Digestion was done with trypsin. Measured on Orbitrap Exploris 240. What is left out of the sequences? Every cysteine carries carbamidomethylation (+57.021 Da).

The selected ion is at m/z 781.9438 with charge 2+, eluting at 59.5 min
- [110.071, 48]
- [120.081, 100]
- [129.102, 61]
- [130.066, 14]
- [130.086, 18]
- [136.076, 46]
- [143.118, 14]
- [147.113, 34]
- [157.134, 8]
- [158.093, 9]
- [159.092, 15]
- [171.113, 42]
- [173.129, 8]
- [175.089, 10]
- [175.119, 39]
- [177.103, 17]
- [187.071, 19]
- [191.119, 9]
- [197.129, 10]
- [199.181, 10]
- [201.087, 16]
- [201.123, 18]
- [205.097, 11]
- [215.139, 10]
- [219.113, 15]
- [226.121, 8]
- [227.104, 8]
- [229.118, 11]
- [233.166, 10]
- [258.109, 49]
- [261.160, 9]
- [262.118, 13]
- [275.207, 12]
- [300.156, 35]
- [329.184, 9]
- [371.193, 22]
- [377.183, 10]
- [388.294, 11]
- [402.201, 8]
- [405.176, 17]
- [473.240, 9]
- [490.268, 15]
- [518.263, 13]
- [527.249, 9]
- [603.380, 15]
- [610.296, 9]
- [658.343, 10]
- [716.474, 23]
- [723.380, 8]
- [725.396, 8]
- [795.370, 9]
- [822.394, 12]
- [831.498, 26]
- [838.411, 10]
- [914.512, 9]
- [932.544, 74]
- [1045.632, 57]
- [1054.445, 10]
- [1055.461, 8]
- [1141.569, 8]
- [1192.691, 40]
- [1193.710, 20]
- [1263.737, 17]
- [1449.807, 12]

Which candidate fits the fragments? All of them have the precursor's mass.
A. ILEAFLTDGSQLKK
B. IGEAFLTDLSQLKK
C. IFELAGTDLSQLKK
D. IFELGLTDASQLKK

Option B.

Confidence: 99%
Fragment matches: imm F at 120.081, y8 at 932.544, y1-H2O at 129.102, y9 at 1045.632, internal-GEA at 258.109, b2 at 171.113, y10 at 1192.691, b3 at 300.156, y1 at 147.113, y7 at 831.498, y6 at 716.474, b4 at 371.193, internal-GE at 187.071, internal-LS at 201.123, y1-NH3 at 130.086, y11 at 1263.737, internal-GEAF at 405.176, internal-EA at 201.087, y5 at 603.380, internal-AF at 219.113, a5 at 490.268, a2 at 143.118, b5 at 518.263, y2 at 275.207, y13 at 1449.807, y3 at 388.294, internal-DL at 229.118, internal-LT-H2O at 197.129, internal-LT at 215.139, internal-FL-CO at 233.166, internal-FL at 261.160, internal-AF-CO at 191.119, internal-LSQ at 329.184, y13^2 at 725.396, internal-LS-CO at 173.129